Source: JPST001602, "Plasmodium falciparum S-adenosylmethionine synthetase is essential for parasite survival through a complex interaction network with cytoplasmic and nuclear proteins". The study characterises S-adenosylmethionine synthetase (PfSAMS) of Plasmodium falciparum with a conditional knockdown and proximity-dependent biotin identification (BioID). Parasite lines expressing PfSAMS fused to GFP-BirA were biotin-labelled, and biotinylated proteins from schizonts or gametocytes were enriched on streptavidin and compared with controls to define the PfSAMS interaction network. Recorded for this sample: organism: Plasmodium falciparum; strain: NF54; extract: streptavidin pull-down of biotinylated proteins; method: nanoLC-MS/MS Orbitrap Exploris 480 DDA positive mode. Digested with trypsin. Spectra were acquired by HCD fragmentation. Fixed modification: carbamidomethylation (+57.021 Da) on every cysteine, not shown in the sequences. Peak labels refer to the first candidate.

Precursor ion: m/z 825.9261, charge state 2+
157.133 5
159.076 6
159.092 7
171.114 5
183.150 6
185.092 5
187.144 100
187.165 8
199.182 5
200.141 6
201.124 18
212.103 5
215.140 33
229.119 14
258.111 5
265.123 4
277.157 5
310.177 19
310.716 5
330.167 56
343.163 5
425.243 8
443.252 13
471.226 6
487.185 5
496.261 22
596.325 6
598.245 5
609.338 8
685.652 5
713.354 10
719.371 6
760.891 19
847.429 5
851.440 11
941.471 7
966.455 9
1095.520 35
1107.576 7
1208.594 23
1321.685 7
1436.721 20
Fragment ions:
* 310.18 = y2
* 496.26 = y3
* 609.34 = y4
* 851.44 = y6
* 966.46 = y7
* 1095.52 = y8
* 1208.59 = y9
* 1321.69 = y10
* 1436.72 = y11
* 215.14 = b2
* 330.17 = b3
* 443.25 = b4
* 425.24 = b4-H2O
* 187.14 = a2
* 201.12 = internal-ID-CO
* 229.12 = internal-ID
* 159.09 = imm(W)
Proposed sequence: TIDLLEDNQLWYK
P(correct): 99%
Other candidates: none
Modifications: none
Formula: C76H115N17O24
Mass error: +4.6 ppm
Intensity explained: 72%
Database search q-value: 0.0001
Order not fixed by the main ion series: T1-I2, N8-Q9, Y12-K13